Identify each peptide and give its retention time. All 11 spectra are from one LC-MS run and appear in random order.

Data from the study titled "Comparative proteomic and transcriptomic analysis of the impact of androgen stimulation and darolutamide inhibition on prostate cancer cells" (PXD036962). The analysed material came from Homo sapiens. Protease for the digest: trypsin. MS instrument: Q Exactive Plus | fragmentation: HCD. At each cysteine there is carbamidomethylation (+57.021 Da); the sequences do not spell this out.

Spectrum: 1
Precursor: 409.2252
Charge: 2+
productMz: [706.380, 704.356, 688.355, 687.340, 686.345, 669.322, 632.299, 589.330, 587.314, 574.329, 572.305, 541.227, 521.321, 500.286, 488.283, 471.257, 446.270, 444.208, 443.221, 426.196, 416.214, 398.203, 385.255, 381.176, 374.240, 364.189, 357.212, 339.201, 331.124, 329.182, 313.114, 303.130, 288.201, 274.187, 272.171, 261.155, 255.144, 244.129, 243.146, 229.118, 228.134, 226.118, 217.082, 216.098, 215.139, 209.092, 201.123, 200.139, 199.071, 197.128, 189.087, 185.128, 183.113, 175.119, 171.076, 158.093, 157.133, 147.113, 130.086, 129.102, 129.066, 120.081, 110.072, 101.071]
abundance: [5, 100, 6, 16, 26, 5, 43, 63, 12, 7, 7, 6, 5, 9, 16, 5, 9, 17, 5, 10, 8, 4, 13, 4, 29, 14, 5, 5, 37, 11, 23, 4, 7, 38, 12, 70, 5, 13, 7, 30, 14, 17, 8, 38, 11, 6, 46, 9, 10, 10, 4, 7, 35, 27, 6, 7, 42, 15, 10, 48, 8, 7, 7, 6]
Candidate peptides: {"IDTNLNK": "very strong"}
Peak annotations: 129.10: y1-H2O, 130.09: y1-NH3, 147.11: y1, 189.09: int. DT-CO, 199.07: int. DT-H2O, 200.14: int. NL-CO, 201.12: a2, 216.10: int. TN, 217.08: int. DT, 228.13: int. NL, 229.12: b2, 243.15: y2-H2O, 244.13: y2-NH3, 261.16: y2, 313.11: int. DTN-H2O, 329.18: int. TNL, 331.12: int. DTN, 357.21: y3-NH3, 374.24: y3, 416.21: a4, 426.20: b4-H2O, 443.22: int. TNLN, 444.21: b4, 471.26: y4-NH3, 488.28: y4, 572.31: y5-NH3, 589.33: y5, 686.35: y6-H2O, 704.36: y6
Recorded at 27.3 min

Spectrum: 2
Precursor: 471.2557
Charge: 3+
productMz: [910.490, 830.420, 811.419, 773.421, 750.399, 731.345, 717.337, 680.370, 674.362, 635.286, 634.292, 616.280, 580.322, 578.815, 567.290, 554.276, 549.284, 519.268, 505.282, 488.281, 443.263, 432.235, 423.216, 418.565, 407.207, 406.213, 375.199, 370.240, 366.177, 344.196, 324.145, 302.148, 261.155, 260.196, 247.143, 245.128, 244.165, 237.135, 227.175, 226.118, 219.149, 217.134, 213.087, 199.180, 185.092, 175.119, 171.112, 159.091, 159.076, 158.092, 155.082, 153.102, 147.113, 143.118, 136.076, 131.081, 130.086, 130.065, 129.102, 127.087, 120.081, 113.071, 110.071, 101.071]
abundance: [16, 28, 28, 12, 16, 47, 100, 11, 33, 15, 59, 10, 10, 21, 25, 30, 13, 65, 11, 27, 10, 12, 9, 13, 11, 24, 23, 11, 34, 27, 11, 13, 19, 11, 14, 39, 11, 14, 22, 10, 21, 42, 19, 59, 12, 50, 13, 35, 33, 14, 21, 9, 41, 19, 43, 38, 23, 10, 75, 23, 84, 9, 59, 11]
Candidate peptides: {"TGPFVVHWLNNK": "very strong"}
Peak annotations: 110.07: immonium H, 120.08: immonium F, 129.10: y1-H2O, 130.09: y1-NH3, 131.08: y2++, 147.11: y1, 159.08: b2, 159.09: immonium W, 261.16: y2, 302.15: int. GPF, 344.20: int. PFV, 375.20: y3, 406.21: y6++, 418.57: y10+++, 423.22: int. VHW, 443.26: int. PFVV, 488.28: y4, 505.28: y8++, 578.82: y9++, 580.32: int. PFVVH, 674.36: y5, 811.42: y6, 910.49: y7
Recorded at 65.4 min

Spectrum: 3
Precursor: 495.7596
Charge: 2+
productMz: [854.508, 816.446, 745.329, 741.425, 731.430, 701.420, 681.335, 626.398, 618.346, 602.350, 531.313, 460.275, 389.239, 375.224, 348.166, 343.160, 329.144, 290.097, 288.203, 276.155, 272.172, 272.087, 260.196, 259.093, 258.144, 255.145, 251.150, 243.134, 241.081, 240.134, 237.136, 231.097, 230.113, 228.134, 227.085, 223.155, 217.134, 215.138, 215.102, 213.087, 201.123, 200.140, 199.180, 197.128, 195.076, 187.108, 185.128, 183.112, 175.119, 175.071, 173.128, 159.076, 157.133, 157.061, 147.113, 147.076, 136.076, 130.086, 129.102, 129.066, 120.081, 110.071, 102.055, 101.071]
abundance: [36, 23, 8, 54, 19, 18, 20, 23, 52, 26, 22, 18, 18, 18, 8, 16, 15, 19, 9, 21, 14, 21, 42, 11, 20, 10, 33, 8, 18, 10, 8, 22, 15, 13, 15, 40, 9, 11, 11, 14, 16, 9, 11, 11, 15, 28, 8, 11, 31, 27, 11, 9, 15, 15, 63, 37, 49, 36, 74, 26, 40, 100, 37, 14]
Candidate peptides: {"SSDVNIDIK": "very strong"}
Peak annotations: 129.10: y1-H2O, 130.09: y1-NH3, 147.08: a2, 147.11: y1, 157.06: b2-H2O, 175.07: b2, 260.20: y2, 272.09: b3-H2O, 290.10: b3, 329.14: int. DVN, 343.16: int. NID, 375.22: y3, 602.35: y5, 701.42: y6, 816.45: y7
Recorded at 43.5 min

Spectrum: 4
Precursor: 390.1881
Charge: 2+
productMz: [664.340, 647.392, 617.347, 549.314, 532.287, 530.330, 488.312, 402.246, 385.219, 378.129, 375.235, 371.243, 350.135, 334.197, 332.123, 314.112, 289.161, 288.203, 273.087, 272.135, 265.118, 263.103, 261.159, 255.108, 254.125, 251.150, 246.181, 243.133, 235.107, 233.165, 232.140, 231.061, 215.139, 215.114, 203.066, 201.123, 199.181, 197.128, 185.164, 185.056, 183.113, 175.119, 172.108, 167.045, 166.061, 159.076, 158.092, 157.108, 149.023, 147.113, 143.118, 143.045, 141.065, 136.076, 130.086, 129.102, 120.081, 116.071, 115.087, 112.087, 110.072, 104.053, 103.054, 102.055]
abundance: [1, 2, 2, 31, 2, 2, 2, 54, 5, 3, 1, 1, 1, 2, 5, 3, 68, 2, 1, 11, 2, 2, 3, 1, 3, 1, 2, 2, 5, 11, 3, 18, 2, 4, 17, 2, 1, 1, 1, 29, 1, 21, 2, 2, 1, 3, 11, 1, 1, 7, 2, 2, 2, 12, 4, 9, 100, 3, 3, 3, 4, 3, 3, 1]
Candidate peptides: {"DDFLGGR": "very strong"}
Peak annotations: 112.09: immonium R-NH3, 120.08: immonium F, 157.11: y1-H2O, 158.09: y1-NH3, 175.12: y1, 203.07: a2, 215.11: y2-NH3, 231.06: b2, 232.14: y2, 233.17: int. FL-CO, 235.11: int. DF-CO, 261.16: int. FL, 263.10: int. DF, 272.14: y3-NH3, 289.16: y3, 350.14: a3, 378.13: b3, 385.22: y4-NH3, 402.25: y4, 532.29: y5-NH3, 549.31: y5, 664.34: y6
Recorded at 43.5 min

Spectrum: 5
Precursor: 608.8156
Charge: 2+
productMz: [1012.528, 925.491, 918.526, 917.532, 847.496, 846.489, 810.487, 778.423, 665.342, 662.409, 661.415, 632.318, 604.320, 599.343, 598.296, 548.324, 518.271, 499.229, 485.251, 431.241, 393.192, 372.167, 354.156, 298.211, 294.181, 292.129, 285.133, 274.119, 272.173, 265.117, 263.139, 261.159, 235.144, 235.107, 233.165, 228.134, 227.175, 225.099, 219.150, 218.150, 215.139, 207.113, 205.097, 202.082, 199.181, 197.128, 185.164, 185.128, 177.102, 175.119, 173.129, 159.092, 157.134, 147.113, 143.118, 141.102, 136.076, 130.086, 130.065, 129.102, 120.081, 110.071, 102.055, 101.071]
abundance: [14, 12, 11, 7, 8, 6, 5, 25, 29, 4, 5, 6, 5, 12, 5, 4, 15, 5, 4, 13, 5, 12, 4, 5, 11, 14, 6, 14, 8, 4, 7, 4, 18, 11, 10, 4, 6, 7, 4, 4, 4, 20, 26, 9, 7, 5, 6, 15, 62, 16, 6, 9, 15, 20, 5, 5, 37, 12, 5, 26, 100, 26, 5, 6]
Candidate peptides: {"GFSFLFSHFK": "strong"}
Peak annotations: 110.07: immonium H, 120.08: immonium F, 129.10: y1-H2O, 130.09: y1-NH3, 147.11: y1, 177.10: a2, 205.10: b2, 207.11: int. FS-CO, 225.10: int. SH, 233.17: int. FL-CO, 235.11: int. FS, 261.16: int. FL, 274.12: b3-H2O, 285.13: int. HF, 292.13: b3, 294.18: y2, 354.16: int. FSH-H2O, 372.17: int. FSH, 431.24: y3, 485.25: int. LFSH, 518.27: y4, 665.34: y5, 778.42: y6, 925.49: y7, 1012.53: y8
Recorded at 77.5 min

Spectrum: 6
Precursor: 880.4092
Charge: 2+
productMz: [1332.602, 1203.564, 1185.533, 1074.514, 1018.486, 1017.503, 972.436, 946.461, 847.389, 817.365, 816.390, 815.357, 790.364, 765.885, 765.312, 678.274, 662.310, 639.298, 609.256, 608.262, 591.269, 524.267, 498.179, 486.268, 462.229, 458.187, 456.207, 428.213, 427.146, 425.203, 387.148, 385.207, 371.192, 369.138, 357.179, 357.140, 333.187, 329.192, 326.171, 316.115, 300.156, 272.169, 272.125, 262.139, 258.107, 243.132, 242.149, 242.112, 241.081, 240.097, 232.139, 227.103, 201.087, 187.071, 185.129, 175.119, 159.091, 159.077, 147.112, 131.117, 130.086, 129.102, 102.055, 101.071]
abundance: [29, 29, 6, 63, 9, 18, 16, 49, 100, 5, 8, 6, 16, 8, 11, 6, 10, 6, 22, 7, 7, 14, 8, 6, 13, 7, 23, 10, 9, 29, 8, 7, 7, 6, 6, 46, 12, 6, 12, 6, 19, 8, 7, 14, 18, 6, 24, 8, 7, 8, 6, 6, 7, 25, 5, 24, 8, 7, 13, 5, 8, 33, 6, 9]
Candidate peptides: {"GELQEEGAVGGAAEETGR": "very strong"}
Peak annotations: 101.07: immonium Q, 102.06: immonium E, 159.08: a2, 175.12: y1, 187.07: b2, 201.09: int. AE, 232.14: y2, 240.10: int. QE-H2O, 242.15: int. LQ, 243.13: int. EL, 258.11: int. QE, 272.13: int. AAE, 300.16: b3, 316.12: int. EEG, 333.19: y3, 357.18: int. EGAV, 369.14: int. QEE-H2O, 371.19: int. ELQ, 387.15: int. QEE, 428.21: b4, 462.23: y4, 591.27: y5, 662.31: y6, 790.36: y8, 847.39: y9, 946.46: y10, 1017.50: y11, 1074.51: y12, 1185.53: y13-H2O, 1203.56: y13, 1332.60: y14
Recorded at 39.8 min

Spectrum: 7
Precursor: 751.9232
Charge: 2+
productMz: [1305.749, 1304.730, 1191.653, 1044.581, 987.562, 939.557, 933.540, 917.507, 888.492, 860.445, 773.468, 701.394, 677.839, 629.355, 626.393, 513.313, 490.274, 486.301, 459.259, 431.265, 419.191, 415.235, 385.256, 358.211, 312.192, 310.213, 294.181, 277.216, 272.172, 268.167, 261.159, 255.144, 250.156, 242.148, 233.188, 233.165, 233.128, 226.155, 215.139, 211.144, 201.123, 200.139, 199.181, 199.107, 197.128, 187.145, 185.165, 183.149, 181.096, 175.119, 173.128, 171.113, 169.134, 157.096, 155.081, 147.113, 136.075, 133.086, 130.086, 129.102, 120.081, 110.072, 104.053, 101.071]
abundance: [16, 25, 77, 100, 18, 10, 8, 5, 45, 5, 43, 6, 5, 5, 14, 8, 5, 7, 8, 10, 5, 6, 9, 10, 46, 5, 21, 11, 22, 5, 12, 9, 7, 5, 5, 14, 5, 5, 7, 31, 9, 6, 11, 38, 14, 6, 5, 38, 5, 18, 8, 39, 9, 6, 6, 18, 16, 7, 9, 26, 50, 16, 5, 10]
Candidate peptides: {"TPLFGVDFLQLPR": "very strong"}
Peak annotations: 101.07: immonium Q, 120.08: immonium F, 129.10: int. GV-CO, 157.10: int. GV, 171.11: a2, 175.12: y1, 181.10: b2-H2O, 183.15: int. PL-CO, 199.11: b2, 211.14: int. PL, 233.17: int. LF-CO, 242.15: int. LQ, 255.14: y2-NH3, 261.16: int. LF, 272.17: y2, 294.18: b3-H2O, 312.19: b3, 358.21: int. PLF, 385.26: y3, 415.24: int. PLFG, 419.19: int. FGVD, 431.27: a4, 459.26: b4, 513.31: y4, 626.39: y5, 701.39: y12++, 773.47: y6, 888.49: y7, 987.56: y8, 1044.58: y9, 1191.65: y10, 1304.73: y11
Recorded at 96.7 min

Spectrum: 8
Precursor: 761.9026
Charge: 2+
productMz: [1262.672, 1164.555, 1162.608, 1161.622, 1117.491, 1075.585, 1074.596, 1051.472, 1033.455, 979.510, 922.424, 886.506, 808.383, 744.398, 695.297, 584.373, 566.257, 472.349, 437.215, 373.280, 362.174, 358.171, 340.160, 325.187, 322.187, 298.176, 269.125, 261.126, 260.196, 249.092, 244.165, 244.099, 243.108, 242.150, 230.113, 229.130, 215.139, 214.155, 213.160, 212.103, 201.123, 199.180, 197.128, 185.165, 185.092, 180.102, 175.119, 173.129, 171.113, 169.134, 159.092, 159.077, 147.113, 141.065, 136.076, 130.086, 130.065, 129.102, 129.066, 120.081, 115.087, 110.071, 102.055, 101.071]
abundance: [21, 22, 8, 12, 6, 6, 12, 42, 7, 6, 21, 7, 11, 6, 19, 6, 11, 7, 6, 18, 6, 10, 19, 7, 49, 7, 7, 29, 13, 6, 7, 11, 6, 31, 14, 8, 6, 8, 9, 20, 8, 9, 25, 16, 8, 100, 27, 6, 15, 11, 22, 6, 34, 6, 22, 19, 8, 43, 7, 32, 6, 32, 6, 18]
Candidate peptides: {"LM(ox)TSSTNNWVLIK": "very strong"}
Peak annotations: 129.10: y1-H2O, 130.09: y1-NH3, 147.11: y1, 159.09: immonium W, 197.13: b2-CH4SO, 260.20: y2, 261.13: b2, 298.18: b3-CH4SO, 362.17: b3, 373.28: y3, 472.35: y4, 886.51: y7, 1074.60: y9, 1161.62: y10, 1262.67: y11
Likely interfering peptide: AGTQIENIEEDFR, charge 2, m/z 761.36; its peaks: 129.07: b2, 175.12: y1, 230.11: b3, 322.19: y2, 358.17: b4, 437.22: y3, 566.26: y4, 695.30: y5, 808.38: y6, 922.42: y7, 1051.47: y8, 1164.56: y9
Recorded at 65.7 min

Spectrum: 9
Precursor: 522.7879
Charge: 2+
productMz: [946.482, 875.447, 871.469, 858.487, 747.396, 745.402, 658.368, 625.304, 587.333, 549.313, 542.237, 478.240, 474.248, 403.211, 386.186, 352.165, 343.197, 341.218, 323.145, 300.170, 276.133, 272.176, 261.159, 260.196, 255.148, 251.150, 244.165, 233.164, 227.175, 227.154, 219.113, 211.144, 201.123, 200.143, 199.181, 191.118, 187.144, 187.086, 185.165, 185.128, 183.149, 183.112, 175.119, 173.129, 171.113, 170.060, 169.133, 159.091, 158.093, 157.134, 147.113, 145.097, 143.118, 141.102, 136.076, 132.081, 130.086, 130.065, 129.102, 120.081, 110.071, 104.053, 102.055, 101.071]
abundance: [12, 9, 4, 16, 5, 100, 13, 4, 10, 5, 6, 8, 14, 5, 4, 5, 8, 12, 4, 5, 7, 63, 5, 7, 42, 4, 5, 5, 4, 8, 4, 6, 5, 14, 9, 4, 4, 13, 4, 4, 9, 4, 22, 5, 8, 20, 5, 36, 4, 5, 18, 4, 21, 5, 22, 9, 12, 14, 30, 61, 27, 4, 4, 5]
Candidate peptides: {"WISALAMPR": "very strong"}
Peak annotations: 104.05: immonium M, 157.13: int. AL-CO, 158.09: y1-NH3, 159.09: immonium W, 173.13: int. IS-CO, 175.12: y1, 183.11: int. IS-H2O, 185.13: int. AL, 201.12: int. IS, 255.15: y2-NH3, 300.17: b2, 343.20: int. SALA, 386.19: y3-NH3, 403.21: y3, 474.25: y4, 587.33: y5, 658.37: y6, 745.40: y7, 858.49: y8
Recorded at 67.9 min

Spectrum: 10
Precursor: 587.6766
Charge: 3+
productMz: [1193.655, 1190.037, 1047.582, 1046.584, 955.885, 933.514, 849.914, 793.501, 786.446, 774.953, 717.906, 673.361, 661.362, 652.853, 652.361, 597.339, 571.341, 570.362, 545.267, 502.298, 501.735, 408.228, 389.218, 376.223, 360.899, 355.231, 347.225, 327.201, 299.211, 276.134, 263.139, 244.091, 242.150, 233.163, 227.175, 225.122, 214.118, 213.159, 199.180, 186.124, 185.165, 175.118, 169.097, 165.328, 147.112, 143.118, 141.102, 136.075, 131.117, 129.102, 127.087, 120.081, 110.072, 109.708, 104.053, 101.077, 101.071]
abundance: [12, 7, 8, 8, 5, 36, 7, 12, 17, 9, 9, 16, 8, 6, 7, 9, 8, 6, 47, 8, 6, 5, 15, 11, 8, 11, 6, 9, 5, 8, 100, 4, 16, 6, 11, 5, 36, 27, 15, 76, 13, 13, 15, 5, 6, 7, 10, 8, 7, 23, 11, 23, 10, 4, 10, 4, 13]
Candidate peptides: {"NVLLQFIFLKPGSER": "very strong"}
Peak annotations: 101.07: immonium Q, 120.08: immonium F, 175.12: y1, 185.17: int. VL-CO, 186.12: a2, 199.18: int. LL-CO, 213.16: int. VL, 214.12: b2, 227.18: int. LL, 242.15: int. LQ, 276.13: int. QF, 299.21: a3, 327.20: b3, 355.23: int. LLQ, 389.22: int. LQF, 408.23: int. FIF, 502.30: int. LLQF, 545.27: y5, 597.34: y10++, 652.36: y11-H2O++, 652.85: y11-NH3++, 661.36: y11++, 673.36: y6, 717.91: y12++, 786.45: y7, 933.51: y8, 1046.58: y9, 1047.58: y9 isotope, 1193.66: y10
Recorded at 88.9 min

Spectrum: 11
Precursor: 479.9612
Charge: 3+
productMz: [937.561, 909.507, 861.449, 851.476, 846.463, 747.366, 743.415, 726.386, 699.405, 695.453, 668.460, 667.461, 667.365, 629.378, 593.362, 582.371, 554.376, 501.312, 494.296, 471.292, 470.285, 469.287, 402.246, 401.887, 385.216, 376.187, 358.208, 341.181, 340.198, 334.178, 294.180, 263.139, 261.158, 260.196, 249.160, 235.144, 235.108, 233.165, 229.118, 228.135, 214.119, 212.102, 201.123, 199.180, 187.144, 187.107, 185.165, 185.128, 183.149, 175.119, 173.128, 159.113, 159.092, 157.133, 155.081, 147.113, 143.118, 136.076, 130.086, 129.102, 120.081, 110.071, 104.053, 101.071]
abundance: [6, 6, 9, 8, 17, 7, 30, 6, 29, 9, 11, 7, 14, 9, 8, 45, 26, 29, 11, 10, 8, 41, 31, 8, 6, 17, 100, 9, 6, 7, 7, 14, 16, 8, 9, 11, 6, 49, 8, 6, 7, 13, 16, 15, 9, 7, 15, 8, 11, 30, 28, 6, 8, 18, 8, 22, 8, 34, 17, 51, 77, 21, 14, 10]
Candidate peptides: {"RLAQLLNQVLNR": "very strong"}
Peak annotations: 101.07: immonium Q, 175.12: y1, 235.14: b4++, 385.22: y3-NH3, 402.25: y3, 469.29: b4, 501.31: y4, 554.38: a5, 582.37: b5, 629.38: y5, 667.46: a6, 695.45: b6, 726.39: y6-NH3, 743.42: y6, 937.56: b8
Recorded at 69.8 min